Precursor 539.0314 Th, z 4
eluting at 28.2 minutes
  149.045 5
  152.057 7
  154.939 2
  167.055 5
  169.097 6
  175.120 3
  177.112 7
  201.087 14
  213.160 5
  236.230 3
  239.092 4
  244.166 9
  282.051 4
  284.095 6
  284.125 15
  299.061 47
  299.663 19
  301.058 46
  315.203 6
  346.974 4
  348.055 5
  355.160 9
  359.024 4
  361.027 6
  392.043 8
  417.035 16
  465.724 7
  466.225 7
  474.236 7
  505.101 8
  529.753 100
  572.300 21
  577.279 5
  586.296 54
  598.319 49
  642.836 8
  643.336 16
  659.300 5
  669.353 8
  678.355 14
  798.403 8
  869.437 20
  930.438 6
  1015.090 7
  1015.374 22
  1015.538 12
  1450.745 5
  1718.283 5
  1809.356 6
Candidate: HNDLAHLEQLLAEAPADAPK
Confidence: very likely, 90%
Theoretical neutral mass: 2152.0913 Da
Precursor mass error: +2.4 ppm
Intensity explained: 54%
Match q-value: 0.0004
From protein: 5-aminolevulinate synthase (CCNA_01417, A0A0H3C6H4)
Position in protein: 161-180
Organism: Caulobacter vibrioides
Residues whose order the peaks leave open: H1-E8, P15-D17, P19-K20
Assignments: 529.753 b9++, 586.296 b10++, 598.319 y6, 869.437 y9, 299.663 y6++, 284.125 internal-PAD, 678.355 b12++, 201.087 internal-AE, 244.166 y2, 355.160 internal-APAD, 798.403 y8, 642.836 b11++, 669.353 y7, 466.225 b8++ iso1, 465.724 b8++, 315.203 y3, 930.438 b8, 169.097 internal-AP

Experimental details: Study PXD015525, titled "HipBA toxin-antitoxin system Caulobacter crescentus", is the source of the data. Origin (species): Caulobacter vibrioides NA1000. The sample: strain: NA1000; material: cells; genotype: wild type; time: exponential phase; medium: PYE; extract: SCX fraction, IMAC phosphopeptide enrichment. Digestion protease: trypsin. Fragmentation was carried out by HCD, with Q Exactive as the instrument.